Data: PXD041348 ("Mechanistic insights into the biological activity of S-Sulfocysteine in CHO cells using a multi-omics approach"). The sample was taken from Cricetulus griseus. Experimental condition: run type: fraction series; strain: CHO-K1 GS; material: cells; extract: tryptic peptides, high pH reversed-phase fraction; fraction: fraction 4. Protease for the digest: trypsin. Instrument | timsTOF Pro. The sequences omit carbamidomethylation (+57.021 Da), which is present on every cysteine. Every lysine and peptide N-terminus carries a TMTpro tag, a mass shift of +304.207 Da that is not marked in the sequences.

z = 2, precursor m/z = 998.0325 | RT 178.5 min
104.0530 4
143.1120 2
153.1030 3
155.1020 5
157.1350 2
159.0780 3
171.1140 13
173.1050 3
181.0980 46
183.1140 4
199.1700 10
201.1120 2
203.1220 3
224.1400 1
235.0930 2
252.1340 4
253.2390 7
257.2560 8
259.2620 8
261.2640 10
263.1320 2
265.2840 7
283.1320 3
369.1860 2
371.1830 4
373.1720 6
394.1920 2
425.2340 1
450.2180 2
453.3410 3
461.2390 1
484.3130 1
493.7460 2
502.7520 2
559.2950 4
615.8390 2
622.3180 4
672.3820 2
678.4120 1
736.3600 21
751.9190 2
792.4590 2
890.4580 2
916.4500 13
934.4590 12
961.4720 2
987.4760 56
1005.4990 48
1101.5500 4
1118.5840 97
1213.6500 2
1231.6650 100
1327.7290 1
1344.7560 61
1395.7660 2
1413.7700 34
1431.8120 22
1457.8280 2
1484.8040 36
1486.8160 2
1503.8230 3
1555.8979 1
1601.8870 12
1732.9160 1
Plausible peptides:
1. DMANPTALLLSAVMML: 0.99
Molecular formula: C81[13C]7H152N18[15N]2O25S3
Error: -3.5 ppm
Neutral mass: 1994.050 Da
Order not shown by the fragments: D1-A3, P5-T6, S11-V13, M15-L16
Peaks accounted for:
104.05  immonium M
159.08  int(SA)
171.11  int(AV)
622.32  b3
736.36  b4
916.45  b6-H2O
934.46  b6
1005.50  b7
1101.55  b8-NH3
1118.58  b8
1213.65  b9-H2O
1231.67  b9
1327.73  b10-NH3
1344.76  b10
1413.77  b11-H2O
1484.80  b12-H2O
1601.89  b13
1732.92  b14